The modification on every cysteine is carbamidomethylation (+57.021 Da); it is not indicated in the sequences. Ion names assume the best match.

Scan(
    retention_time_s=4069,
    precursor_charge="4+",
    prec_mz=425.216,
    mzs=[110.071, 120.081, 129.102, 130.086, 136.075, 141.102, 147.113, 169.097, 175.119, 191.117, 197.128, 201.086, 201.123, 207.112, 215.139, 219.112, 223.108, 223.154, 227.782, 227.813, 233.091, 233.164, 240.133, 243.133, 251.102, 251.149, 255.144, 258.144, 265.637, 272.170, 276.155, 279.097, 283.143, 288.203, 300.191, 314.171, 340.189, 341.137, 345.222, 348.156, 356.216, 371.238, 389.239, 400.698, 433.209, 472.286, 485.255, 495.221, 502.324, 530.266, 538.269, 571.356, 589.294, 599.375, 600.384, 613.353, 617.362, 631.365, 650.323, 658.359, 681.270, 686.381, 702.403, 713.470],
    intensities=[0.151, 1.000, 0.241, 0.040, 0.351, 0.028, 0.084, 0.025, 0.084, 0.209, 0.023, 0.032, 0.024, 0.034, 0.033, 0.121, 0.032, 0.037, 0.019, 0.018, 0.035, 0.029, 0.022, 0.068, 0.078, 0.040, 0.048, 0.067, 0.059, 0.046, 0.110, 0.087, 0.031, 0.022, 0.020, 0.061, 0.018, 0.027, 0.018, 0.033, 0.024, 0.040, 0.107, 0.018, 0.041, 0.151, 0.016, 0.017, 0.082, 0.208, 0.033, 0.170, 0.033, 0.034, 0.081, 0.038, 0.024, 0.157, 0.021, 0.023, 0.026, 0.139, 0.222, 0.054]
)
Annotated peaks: 175.119 -> y1; 433.209 -> y4; 530.266 -> y5; 265.637 -> y5^2+; 658.359 -> y6; 650.323 -> y11^2+; 197.128 -> b2; 495.221 -> HEDL internal; 110.071 -> imm. H; 120.081 -> imm. F
Likeliest peptide: VPAMHEDLFKPSGNR
Estimated probability: 0.90
Modified residues: none
Chemical formula: C74H116N22O22S
Calculated mass: 1696.8355 Da
Bonds covered: 6 of 14
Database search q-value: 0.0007
Source protein: Evolutionarily conserved signaling intermediate in Toll pathway, mitochondrial (Ecsit, Q9QZH6)
Organism: Mus musculus
Measured neutral mass: 1696.835 Da
Stretches of unproven order: V1-P2, A3-M4, H5-F9, S12-N14

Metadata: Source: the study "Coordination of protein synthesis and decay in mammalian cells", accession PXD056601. In terms of species, the sample is from Mus musculus. Digestion enzyme: trypsin. The mass spectrometer used was Orbitrap Exploris 480, with HCD as the fragmentation method.